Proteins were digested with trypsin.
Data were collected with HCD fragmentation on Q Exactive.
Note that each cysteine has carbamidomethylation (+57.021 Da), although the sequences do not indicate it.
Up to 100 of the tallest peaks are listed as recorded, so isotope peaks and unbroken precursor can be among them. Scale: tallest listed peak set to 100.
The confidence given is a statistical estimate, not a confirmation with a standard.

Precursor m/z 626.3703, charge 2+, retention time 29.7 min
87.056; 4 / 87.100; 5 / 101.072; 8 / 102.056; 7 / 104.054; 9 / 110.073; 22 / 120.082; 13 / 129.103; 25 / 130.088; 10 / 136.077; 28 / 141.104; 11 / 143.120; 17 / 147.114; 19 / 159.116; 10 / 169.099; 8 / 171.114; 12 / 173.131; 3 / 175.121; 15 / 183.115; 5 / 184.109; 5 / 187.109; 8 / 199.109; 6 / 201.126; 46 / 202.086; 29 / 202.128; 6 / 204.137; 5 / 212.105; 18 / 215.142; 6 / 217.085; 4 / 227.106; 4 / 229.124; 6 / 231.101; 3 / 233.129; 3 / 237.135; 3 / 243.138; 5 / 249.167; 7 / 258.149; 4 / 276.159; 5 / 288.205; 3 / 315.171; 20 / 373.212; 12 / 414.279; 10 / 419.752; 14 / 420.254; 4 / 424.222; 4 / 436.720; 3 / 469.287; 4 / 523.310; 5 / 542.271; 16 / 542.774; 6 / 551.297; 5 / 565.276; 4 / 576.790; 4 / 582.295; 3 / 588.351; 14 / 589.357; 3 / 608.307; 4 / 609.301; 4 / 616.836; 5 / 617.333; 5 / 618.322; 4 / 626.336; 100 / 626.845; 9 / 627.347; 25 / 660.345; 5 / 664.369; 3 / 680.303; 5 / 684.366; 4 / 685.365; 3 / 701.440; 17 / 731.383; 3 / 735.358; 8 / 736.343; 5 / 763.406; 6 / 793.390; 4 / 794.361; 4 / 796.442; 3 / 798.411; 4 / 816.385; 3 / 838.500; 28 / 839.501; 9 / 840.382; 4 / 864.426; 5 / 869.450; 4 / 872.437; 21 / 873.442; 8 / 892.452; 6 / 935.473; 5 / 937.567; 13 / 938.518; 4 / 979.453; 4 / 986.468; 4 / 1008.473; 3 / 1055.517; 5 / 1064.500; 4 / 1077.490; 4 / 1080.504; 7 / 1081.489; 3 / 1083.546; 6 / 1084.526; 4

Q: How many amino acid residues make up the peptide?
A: Its length is 11 residues.

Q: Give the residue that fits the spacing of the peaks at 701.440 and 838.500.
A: It works out to 137.060, which fits histidine (H) (residue mass 137.059).

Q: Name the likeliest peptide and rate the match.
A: SINVHGDLLRK, 0.99

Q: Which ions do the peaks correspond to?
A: 201.13 is b2 | 838.50 is y7 | 129.10 is y1-H2O | 110.07 is imm. H | 315.17 is b3 | 147.11 is y1 | 701.44 is y6 | 419.75 is y7++ | 937.57 is y8 | 130.09 is y1-NH3 | 839.50 is y7 13C | 202.13 is b2 13C | 551.30 is b5 | 183.12 is b2-H2O | 469.29 is y8++ | 87.06 is imm. N | 420.25 is y7++ 13C | 173.13 is a2
Further peaks fit a co-eluting peptide: TPYEAYDPIGK, 2+, precursor 627.31. Ions: 199.11 is b2 | 204.14 is y2 | 414.28 is y4 | 763.41 is y7 | 892.45 is y8 | 1055.52 is y9